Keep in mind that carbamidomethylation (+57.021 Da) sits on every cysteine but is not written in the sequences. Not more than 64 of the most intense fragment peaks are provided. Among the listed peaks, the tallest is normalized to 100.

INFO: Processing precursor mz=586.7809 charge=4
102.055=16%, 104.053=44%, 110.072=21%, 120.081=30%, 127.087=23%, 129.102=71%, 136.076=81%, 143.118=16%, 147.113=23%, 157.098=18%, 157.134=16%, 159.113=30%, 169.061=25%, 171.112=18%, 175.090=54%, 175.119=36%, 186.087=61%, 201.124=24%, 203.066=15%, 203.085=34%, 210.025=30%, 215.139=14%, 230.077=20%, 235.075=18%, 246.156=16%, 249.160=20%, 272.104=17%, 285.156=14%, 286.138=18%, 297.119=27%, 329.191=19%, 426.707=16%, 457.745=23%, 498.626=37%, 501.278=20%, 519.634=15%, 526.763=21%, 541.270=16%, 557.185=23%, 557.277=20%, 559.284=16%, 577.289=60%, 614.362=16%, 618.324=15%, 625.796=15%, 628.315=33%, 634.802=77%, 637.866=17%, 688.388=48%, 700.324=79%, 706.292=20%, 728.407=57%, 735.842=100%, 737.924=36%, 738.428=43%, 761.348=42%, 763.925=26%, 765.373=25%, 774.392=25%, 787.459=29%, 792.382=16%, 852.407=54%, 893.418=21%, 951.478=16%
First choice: MASVGLSDIAMDTTVSHATSHGR
Reliability: secure, 99%
Chemical formula: C95H158N30O35S2
Error: -0.1 ppm
Intensity explained: 50%
Cleavages seen: 14 of 22
Species: Felis catus
Order taken from the database: M1-A2, S3-L6, S7-D8, T19-G22
What each peak is:
ion	m/z
y14++	735.842
y13++	700.324
y12++	634.802
int(VG-CO)	129.102
y11++	577.289
y8	852.407
a2	175.090
imm(M)	104.053
b8	761.348
y1	175.119
b2	203.085
y6	628.315
y7	765.373
int(LS)	201.124
y17++	893.418
y10++	526.763
imm(H)	110.072
y5	557.277
int(GL)	171.112
int(VG)	157.098
b3-H2O	272.104
y8++	426.707
int(GL-CO)	143.118
y9	951.478
y15++	792.382
b6	559.284
y12-H2O++	625.796
int(SD)	203.066

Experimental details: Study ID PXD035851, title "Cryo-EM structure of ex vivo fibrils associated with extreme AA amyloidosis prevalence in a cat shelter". In terms of species, the sample is from Felis catus. AA amyloid fibrils were extracted post-mortem from the kidney of a domestic short hair cat that died of renal failure in a shelter with high AA amyloidosis prevalence. The fibril extract was analysed by cryo-EM for structure and by LC-MS/MS to identify the fibril protein (serum amyloid A). There is a single proteomics run and no comparison groups. Experimental condition: strain: domestic short hair; material: kidney; health: AA amyloidosis with renal failure; setting: animal shelter. The proteins underwent trypsin digestion. Instrument used: Q Exactive. Fragmentation used: HCD.